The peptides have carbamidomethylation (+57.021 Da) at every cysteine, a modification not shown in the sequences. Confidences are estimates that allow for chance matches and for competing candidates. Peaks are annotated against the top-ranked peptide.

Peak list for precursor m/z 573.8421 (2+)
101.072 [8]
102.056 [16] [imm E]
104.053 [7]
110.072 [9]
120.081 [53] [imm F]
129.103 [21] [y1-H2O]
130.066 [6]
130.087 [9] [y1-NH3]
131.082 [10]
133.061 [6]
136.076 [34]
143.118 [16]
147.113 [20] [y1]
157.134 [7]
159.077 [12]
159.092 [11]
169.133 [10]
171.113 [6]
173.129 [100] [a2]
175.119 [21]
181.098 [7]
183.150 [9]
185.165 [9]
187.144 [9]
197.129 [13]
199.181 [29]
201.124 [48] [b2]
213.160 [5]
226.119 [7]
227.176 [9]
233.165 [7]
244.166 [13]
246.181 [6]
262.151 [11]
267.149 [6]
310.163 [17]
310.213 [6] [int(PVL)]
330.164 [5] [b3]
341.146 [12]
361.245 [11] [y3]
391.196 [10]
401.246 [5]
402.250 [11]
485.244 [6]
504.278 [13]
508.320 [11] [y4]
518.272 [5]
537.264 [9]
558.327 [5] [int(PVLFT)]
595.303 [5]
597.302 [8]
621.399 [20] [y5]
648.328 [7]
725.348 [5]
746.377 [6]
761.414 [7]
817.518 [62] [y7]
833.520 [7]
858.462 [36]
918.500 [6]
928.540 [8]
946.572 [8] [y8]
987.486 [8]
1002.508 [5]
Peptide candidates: {"SLEPVLFTLK": 0.99}
Elemental formula: C55H91N11O15; Theoretical neutral mass: 1145.6696 Da; Explained intensity: 44%; Bonds covered: 6 of 9; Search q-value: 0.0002; Measured neutral mass: 1145.670 Da; Order not shown by the fragments: S1-L2, P4-V5, T8-L9

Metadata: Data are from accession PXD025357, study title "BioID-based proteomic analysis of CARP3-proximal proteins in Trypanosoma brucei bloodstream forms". Organism of origin: Trypanosoma brucei. Recorded for this sample: material: cells; time: bloodstream form. Enzyme used for proteolysis: trypsin. Instrument of acquisition: Q Exactive. Fragment peaks have been charge-reduced to 1+ wherever their charge could be determined.